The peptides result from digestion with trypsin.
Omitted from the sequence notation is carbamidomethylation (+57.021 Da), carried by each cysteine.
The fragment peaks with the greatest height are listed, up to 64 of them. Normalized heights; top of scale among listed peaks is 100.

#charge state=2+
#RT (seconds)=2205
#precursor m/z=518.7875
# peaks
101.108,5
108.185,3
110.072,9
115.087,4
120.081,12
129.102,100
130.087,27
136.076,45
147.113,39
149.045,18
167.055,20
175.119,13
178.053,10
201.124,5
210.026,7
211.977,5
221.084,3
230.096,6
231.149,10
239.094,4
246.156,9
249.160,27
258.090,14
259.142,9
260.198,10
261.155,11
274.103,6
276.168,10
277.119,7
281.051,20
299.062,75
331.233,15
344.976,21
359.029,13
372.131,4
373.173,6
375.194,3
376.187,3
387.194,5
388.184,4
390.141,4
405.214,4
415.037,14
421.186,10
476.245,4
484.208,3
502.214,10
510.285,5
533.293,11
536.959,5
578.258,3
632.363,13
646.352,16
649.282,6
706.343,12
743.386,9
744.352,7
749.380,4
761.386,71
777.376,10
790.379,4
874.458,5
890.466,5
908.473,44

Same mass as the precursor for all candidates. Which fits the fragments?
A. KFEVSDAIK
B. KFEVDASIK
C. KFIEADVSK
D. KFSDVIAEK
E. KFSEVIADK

A fits best.

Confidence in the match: 0.99
Matched peaks: 129.102 -> y1-H2O; 908.473 -> y8; 147.113 -> y1; 130.087 -> y1-NH3; 331.233 -> y3; 632.363 -> y6; 706.343 -> b6; 120.081 -> immonium F; 533.293 -> y5; 260.198 -> y2; 777.376 -> b7; 276.168 -> b2; 259.142 -> b2-NH3; 743.386 -> y7-H2O; 274.103 -> internal SDA; 373.173 -> internal VSDA; 890.466 -> b8; 101.108 -> a1; 405.214 -> b3; 749.380 -> a7; 388.184 -> b3-NH3; 376.187 -> internal FEV